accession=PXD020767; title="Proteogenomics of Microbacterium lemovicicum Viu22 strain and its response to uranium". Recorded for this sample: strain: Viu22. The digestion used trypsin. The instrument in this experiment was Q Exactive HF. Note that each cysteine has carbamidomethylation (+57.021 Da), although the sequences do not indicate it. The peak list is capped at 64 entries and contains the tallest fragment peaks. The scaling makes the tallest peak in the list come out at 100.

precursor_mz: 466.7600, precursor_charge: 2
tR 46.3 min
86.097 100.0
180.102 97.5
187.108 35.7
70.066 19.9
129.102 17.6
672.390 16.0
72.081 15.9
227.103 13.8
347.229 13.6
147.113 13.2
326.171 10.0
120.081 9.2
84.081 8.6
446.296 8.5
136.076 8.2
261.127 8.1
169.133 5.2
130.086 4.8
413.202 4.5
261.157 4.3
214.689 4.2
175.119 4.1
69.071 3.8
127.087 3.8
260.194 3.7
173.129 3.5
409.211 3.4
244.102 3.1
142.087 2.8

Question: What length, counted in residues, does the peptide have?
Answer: Its length is 8 residues.

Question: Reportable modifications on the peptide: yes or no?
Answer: Yes. Modification entry: oxidation on M2.

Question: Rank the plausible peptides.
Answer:
* IM[Oxidation]PEVSLK	99%

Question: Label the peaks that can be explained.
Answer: 70.066: imm(P), 72.081: imm(V), 84.081: imm(K-NH3), 86.097: imm(L/I), 129.102: y1-H2O, 130.086: y1-NH3, 147.113: y1, 187.108: internal-VS, 227.103: internal-PE, 260.194: y2, 261.127: b2, 326.171: internal-PEV, 347.229: y3, 413.202: internal-PEVS, 446.296: y4, 672.390: y6

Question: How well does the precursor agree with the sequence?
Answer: The m/z should be 466.7597 in theory, so the error is +0.6 ppm.